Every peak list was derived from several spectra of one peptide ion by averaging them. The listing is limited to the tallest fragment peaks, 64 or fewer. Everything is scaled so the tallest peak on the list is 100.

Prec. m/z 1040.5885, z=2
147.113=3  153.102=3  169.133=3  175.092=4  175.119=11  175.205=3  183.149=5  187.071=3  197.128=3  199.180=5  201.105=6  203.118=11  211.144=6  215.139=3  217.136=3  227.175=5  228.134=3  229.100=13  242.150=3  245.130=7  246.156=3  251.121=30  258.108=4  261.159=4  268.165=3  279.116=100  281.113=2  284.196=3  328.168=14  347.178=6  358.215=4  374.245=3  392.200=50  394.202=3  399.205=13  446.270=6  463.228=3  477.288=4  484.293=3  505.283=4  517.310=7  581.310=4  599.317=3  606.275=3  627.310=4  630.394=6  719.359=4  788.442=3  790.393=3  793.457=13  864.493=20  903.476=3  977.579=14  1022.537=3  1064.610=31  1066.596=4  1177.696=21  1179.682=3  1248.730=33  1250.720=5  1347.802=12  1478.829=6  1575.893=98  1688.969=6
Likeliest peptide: FMILPMVALSLAYIASIAR
Match probability: 99%
Mods: none | Formula: C98H162N22O23S2 | Share of listed intensity explained: 84% | Bond coverage: 16 of 18
Fragment matches:
175.119,y1
183.149,int LP-CO
199.180,int IL-CO
201.105,int PM-CO
211.144,int LP
217.136,int MI-CO
227.175,int IL
229.100,int PM
245.130,int MI
246.156,y2
251.121,a2
279.116,b2
284.196,int VAL
328.168,int PMV
358.215,int MIL
392.200,b3
399.205,int PMVA
446.270,y4
477.288,a4
505.283,b4
517.310,y5
599.317,int PMVALS
630.394,y6
788.442,y15 2+
793.457,y7
864.493,y8
903.476,b8
977.579,y9
1064.610,y10
1177.696,y11
1248.730,y12
1347.802,y13
1478.829,y14
1575.893,y15
1688.969,y16

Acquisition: The sample material stems from Escherichia coli. Fragmentation by HCD.